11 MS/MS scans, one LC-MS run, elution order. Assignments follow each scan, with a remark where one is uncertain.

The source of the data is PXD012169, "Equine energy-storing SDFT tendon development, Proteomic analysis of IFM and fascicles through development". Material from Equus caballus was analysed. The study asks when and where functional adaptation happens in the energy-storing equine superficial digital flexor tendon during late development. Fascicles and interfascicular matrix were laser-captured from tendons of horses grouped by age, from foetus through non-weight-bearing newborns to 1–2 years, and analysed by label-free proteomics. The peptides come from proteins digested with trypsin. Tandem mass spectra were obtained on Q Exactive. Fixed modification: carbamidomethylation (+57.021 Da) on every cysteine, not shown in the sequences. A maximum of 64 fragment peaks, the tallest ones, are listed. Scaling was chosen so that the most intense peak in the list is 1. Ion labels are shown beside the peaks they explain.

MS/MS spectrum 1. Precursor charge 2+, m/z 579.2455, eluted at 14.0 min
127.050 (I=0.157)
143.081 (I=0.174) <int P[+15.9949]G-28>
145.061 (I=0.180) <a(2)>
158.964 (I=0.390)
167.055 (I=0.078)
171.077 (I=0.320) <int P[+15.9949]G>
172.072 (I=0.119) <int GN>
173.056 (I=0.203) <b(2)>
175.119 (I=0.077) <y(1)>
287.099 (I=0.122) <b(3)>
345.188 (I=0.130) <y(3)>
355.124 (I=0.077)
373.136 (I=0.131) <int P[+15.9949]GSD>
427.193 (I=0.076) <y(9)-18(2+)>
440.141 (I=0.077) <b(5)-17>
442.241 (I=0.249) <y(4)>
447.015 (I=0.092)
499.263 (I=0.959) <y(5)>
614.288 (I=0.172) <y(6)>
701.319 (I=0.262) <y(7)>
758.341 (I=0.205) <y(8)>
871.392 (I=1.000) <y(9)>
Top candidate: DGNP[+15.9949]GSDGPP[+15.9949]GR, probability 75%; anything else, probability 25%

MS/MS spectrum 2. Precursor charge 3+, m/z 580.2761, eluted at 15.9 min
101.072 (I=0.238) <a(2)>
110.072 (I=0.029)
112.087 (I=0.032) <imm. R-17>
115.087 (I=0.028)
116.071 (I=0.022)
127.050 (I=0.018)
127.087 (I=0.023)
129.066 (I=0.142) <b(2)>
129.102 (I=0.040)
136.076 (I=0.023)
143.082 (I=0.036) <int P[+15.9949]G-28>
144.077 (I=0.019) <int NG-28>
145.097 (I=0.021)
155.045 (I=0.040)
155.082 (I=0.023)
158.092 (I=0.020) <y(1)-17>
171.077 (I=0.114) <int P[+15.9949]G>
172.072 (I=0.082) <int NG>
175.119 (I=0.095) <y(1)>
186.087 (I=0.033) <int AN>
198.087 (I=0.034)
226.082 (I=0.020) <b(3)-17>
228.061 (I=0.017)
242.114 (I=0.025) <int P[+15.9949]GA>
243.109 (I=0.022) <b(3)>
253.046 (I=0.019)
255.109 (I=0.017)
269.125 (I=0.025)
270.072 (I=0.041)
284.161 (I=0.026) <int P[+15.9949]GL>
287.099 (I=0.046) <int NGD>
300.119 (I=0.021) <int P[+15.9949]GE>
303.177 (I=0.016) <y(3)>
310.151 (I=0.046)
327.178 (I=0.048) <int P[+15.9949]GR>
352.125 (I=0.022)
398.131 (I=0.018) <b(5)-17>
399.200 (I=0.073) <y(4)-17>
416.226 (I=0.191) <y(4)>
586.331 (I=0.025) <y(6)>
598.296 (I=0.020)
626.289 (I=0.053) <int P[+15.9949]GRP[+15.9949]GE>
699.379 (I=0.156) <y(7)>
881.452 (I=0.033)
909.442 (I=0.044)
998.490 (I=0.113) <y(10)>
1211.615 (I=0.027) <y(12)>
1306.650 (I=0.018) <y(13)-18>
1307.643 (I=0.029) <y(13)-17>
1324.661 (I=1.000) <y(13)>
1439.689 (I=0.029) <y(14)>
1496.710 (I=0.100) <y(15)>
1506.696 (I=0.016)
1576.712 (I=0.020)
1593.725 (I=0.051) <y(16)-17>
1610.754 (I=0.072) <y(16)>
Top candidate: GANGDP[+15.9949]GRP[+15.9949]GEP[+15.9949]GLP[+15.9949]GAR, probability 75%; anything else, probability 25%

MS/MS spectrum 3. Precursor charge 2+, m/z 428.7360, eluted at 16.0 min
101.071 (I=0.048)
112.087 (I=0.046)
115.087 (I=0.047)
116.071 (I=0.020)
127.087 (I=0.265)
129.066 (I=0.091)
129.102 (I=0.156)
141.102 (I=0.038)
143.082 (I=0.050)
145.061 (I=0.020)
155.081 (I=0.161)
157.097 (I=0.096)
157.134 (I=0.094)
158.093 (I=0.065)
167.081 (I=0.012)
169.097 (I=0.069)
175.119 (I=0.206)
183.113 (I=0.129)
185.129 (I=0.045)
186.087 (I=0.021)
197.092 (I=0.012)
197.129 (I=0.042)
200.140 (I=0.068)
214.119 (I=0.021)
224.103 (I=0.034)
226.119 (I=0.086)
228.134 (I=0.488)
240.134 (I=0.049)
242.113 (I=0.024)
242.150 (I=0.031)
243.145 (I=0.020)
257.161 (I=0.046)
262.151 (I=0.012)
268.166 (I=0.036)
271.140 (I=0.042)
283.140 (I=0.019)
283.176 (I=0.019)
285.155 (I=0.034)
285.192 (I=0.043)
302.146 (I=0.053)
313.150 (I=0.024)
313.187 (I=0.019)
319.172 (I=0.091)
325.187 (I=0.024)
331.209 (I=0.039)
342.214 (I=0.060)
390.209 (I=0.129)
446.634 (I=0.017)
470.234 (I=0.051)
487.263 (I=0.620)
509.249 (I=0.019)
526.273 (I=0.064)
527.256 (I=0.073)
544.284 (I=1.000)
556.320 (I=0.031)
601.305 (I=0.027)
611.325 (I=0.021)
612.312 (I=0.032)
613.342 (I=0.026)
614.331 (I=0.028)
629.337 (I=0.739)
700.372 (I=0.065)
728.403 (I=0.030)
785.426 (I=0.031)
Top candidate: no reliable match

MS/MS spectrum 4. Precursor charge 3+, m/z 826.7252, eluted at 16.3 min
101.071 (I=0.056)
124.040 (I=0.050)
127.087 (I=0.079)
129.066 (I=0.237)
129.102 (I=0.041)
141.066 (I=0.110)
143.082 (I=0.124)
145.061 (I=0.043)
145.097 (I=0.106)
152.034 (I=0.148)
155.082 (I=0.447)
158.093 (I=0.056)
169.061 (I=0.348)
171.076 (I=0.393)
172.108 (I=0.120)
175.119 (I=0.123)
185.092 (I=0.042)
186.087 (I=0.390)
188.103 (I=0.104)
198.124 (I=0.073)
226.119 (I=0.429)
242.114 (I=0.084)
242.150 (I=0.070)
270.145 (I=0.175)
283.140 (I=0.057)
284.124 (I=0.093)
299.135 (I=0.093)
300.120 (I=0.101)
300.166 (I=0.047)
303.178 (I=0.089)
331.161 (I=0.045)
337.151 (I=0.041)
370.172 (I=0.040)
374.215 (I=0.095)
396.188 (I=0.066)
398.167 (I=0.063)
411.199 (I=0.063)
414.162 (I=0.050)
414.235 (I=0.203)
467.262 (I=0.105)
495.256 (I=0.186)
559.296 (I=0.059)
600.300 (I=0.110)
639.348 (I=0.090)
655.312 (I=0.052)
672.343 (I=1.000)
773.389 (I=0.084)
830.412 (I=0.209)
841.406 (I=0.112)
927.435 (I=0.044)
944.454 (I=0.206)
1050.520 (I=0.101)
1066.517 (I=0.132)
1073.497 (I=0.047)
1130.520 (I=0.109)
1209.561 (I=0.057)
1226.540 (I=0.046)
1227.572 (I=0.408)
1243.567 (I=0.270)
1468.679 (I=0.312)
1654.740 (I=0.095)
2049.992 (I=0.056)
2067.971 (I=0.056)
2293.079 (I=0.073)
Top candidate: no reliable match

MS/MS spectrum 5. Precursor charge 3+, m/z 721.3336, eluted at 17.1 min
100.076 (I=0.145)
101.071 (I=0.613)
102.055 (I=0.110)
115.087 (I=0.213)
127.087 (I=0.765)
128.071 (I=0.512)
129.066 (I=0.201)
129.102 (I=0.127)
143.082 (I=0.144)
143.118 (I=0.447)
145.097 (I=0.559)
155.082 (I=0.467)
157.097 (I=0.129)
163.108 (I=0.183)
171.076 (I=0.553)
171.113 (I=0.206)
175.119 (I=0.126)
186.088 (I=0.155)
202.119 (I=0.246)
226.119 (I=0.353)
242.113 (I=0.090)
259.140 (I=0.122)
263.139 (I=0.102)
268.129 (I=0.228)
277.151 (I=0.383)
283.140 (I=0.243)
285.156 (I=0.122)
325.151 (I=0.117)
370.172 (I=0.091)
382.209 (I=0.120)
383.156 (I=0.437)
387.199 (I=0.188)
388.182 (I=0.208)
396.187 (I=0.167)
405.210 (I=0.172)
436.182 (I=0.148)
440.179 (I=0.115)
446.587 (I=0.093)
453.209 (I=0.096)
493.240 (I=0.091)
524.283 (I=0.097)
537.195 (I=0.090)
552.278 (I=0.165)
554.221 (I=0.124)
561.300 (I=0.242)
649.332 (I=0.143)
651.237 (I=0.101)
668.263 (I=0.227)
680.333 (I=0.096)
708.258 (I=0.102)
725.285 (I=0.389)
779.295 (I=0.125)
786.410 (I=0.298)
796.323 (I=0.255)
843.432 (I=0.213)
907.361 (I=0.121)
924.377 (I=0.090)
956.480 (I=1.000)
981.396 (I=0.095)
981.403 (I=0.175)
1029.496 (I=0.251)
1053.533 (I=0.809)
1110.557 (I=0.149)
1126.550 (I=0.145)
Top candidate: unassigned

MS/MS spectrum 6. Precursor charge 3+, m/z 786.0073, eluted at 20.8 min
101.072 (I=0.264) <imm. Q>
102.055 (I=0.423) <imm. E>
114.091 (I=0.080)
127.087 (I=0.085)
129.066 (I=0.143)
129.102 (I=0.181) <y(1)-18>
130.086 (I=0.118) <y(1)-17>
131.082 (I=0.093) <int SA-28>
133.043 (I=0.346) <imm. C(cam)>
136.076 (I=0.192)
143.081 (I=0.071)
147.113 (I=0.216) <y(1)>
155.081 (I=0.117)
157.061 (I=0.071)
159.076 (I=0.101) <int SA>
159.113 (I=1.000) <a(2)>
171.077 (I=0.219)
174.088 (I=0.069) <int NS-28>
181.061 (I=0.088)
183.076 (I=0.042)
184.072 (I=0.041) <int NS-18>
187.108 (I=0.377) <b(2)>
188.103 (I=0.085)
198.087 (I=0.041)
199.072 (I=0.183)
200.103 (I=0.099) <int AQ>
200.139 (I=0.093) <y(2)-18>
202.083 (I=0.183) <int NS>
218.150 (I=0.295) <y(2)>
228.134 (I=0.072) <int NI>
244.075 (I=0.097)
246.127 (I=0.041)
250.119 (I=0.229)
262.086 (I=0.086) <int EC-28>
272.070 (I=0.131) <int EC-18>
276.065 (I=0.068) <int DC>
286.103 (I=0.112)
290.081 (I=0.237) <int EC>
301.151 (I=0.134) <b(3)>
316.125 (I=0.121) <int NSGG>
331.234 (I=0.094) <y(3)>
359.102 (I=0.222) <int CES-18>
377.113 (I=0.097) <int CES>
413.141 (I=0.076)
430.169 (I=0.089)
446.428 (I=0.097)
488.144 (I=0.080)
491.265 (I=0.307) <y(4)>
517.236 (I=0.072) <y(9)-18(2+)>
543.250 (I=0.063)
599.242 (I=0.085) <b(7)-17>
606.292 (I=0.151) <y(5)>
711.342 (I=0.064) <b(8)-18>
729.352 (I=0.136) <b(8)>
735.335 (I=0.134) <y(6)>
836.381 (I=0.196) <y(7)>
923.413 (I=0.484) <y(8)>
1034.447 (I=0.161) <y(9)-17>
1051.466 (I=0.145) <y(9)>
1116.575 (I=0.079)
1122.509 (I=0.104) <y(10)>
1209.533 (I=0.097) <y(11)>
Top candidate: SVNSGGNIECESAQSTEDCIAK, probability 99%
Cleavage: one end was not made by the enzyme

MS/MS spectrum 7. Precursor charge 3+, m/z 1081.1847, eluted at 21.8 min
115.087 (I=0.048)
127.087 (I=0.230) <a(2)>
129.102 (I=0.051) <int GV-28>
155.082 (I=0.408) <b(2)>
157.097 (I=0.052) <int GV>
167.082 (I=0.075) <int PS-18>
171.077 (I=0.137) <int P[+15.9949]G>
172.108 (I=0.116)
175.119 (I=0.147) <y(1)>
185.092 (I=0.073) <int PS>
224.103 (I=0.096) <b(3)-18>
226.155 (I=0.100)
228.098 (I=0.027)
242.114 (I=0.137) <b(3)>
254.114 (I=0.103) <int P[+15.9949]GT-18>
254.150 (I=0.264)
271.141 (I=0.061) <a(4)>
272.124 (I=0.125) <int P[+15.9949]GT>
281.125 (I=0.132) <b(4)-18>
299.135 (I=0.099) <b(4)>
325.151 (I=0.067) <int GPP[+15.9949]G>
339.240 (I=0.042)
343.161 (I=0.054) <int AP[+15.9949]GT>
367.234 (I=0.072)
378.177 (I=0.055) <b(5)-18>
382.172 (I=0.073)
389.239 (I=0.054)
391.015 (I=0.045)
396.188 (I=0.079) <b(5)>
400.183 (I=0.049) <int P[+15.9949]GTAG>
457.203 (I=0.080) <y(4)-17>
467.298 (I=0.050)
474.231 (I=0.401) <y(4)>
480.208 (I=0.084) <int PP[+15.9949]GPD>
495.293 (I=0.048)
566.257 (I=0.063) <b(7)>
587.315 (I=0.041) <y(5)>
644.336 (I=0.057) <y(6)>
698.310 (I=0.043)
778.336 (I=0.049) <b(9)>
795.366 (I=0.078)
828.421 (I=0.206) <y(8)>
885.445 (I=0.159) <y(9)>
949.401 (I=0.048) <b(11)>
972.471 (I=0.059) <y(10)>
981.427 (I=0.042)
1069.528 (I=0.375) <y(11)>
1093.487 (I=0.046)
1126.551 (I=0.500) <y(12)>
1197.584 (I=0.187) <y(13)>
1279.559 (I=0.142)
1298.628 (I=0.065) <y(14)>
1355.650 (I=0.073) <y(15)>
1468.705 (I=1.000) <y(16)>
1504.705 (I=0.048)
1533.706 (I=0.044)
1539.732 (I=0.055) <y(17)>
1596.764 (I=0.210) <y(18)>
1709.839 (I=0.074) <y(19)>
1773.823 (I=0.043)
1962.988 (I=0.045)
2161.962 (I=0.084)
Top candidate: GPSGPP[+15.9949]GPDGNKGEP[+15.9949]GVLGAP[+15.9949]GTAGPSGPSGLP[+15.9949]GER, probability 25%; GPSGPP[+15.9949]GP[+15.9949]DGNKGEPGVLGAP[+15.9949]GTAGPSGPSGLP[+15.9949]GER, probability 25%; anything else, probability 50%
The site of the modification is ambiguous.

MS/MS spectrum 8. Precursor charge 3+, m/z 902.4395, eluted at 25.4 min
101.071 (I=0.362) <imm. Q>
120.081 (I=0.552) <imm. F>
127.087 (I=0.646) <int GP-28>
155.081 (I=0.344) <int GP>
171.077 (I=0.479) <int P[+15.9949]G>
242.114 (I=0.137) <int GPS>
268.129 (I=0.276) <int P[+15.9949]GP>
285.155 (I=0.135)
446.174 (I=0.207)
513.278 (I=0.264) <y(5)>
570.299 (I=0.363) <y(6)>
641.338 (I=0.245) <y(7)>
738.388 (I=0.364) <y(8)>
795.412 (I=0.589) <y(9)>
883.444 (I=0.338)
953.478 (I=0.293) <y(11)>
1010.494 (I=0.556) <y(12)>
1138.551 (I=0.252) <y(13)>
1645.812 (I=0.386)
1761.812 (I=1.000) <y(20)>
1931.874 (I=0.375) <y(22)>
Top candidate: GFTGLQGLP[+15.9949]GPP[+15.9949]GPSGDQGASGPAGPSGPR, probability 30%; anything else, probability 70%

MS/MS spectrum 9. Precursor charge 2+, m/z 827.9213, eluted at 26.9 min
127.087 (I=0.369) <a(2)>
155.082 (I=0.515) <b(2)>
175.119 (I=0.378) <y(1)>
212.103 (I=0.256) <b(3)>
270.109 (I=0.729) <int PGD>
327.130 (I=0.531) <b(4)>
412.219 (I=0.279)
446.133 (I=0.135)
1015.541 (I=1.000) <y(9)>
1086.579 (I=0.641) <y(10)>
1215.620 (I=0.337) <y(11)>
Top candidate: GPGDLEAPSN[+0.9840]LVISER, probability 75%; anything else, probability 25%

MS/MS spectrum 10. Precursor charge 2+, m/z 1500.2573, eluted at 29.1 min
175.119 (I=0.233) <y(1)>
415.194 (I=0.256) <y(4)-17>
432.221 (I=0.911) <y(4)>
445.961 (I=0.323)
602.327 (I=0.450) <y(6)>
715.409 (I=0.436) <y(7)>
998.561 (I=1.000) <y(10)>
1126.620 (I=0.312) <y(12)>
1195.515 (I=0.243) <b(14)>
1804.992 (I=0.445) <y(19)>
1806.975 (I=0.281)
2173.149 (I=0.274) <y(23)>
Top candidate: GPSGEP[+15.9949]GTAGPP[+15.9949]GTP[+15.9949]GPQGLLGAP[+15.9949]GILGLP[+15.9949]GSR, probability 30%; anything else, probability 70%

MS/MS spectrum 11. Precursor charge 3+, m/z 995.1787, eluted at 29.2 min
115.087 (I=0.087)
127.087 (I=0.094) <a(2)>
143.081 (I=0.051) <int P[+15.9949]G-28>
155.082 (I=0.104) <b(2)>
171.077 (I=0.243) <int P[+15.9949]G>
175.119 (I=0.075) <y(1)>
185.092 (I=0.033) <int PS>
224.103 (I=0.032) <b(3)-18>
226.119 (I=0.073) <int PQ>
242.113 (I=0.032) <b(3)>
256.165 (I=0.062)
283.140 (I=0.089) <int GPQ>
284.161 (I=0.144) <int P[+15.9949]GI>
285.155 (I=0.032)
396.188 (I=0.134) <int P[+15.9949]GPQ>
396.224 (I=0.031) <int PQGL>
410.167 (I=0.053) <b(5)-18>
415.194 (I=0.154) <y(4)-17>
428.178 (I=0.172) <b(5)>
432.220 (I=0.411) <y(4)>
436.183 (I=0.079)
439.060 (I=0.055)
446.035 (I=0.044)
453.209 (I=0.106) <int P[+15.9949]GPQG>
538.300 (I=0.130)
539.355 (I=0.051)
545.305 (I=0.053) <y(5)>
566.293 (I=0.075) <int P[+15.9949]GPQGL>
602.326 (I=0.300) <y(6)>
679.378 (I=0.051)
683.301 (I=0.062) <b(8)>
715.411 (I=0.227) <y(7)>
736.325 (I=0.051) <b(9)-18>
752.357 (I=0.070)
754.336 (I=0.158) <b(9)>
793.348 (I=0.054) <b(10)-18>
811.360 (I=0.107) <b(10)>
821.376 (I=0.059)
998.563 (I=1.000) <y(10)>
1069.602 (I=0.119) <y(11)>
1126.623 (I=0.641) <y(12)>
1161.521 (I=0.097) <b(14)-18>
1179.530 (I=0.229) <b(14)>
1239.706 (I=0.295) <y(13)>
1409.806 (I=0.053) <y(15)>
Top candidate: GPSGEPGTAGPP[+15.9949]GTP[+15.9949]GPQGLLGAP[+15.9949]GILGLP[+15.9949]GSR, probability 65%; anything else, probability 35%